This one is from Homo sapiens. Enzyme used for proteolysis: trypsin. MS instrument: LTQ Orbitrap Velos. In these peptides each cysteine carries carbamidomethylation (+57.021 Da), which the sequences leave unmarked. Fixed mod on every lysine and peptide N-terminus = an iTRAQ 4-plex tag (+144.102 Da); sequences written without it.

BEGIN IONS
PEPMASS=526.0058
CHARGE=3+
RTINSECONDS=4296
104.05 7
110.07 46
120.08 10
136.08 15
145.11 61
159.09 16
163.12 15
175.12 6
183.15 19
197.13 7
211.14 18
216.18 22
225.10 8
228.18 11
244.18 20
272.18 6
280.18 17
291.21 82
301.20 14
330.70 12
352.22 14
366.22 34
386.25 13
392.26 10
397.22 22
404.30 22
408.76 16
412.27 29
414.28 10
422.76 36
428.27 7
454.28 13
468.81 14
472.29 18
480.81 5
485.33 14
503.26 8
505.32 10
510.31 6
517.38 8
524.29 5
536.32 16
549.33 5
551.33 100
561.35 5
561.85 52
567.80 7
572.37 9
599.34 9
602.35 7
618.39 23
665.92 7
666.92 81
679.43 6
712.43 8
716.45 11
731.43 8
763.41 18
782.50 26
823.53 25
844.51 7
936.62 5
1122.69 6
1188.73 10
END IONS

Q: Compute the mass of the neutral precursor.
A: From (m/z − 1.00728) × 3 we get 1574.996 Da.

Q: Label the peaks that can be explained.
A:
  291.21 y1
  454.28 y2
  551.33 y3
  823.53 y4
  412.27 y4^2+
  468.81 y5^2+
  1122.69 y6
  561.85 y6^2+
  618.39 y7^2+
  666.92 y8^2+
  244.18 b1
  216.18 a1
  183.15 internal-PL-CO
  211.14 internal-PL
  397.22 internal-PLW
  510.31 internal-PLWI
  572.37 internal-WIK
  782.50 internal-PLWIK
  136.08 immonium Y
  159.09 immonium W

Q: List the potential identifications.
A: VPLWIKPYK
Match probability: 0.99